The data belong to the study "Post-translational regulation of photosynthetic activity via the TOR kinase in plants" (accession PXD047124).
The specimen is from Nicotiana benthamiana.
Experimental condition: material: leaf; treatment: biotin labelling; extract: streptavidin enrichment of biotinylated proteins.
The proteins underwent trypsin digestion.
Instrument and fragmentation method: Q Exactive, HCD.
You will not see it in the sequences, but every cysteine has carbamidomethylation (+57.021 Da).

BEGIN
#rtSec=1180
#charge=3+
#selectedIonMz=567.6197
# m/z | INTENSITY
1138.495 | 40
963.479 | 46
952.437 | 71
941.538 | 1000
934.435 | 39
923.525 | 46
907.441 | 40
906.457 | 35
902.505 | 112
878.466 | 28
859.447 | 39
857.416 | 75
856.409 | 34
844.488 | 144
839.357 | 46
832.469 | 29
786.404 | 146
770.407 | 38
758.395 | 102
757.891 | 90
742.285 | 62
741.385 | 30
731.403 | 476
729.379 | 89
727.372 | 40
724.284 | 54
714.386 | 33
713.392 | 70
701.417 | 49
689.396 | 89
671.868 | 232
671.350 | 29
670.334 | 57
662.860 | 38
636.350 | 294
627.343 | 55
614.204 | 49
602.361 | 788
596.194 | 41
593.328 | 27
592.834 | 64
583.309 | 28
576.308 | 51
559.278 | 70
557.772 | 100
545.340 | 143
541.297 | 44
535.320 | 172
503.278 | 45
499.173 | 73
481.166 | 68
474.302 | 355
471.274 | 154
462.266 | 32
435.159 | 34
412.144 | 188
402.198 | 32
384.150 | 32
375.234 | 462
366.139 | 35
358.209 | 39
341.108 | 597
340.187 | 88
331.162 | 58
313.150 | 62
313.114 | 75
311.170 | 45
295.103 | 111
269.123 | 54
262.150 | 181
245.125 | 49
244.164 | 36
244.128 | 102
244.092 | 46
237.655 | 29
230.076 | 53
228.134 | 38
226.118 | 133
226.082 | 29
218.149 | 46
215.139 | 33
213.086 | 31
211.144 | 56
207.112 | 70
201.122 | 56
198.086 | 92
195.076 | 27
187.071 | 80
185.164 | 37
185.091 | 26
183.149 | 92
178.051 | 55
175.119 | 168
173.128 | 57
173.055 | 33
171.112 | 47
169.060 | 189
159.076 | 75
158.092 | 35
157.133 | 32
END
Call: EGGDASDKPLEGAVLSR
Confidence in the match: 99%
Not ruled out: none in contention
Molecular formula: C70H117N21O28
Theoretical neutral mass: 1699.8377 Da
Precursor error: -0.2 ppm
Matched intensity: 76%
Backbone bonds with an ion: 16 of 16
Measured neutral mass: 1699.837 Da
Order not shown by the fragments: none
Fragment matches: 175.12 is y1 +R; 262.15 is y2 +S; 375.23 is y3 +L; 474.30 is y4 +V; 237.66 is y4 2+; 545.34 is y5 +A; 602.36 is y6 +G; 731.40 is y7 +E; 844.49 is y8 +L; 941.54 is y9 +P; 471.27 is y9 2+; 535.32 is y10 2+ +K; 592.83 is y11 2+ +D; 636.35 is y12 2+ +S; 671.87 is y13 2+ +A; 729.38 is y14 2+ +D; 757.89 is y15 2+ +G; 786.40 is y16 2+ +G; 187.07 is b2 +EG; 244.09 is b3 +G; 158.09 is y1-NH3; 245.13 is y2-NH3; 358.21 is y3-NH3; 713.39 is y7-H2O; 923.53 is y9-H2O; 462.27 is y9-H2O 2+; 627.34 is y12-H2O 2+; 662.86 is y13-H2O 2+; 169.06 is b2-H2O; 226.08 is b3-H2O; 341.11 is b4-H2O; 412.14 is b5-H2O; 499.17 is b6-H2O; 614.20 is b7-H2O; 839.36 is b9-H2O; 952.44 is b10-H2O; 1138.50 is b12-H2O; 159.08 is a2; 171.11 is AV internal; 173.06 is GD internal; 173.13 is LS-CO internal; 183.15 is PL-CO internal; 201.12 is LS internal; 211.14 is PL internal; 228.13 is GAV internal; 230.08 is GGD internal; 244.13 is DK internal; 313.15 is SDK-H2O internal; 331.16 is SDK internal; 340.19 is PLE internal; 402.20 is ASDK internal; 758.40 is y15 2+ isotope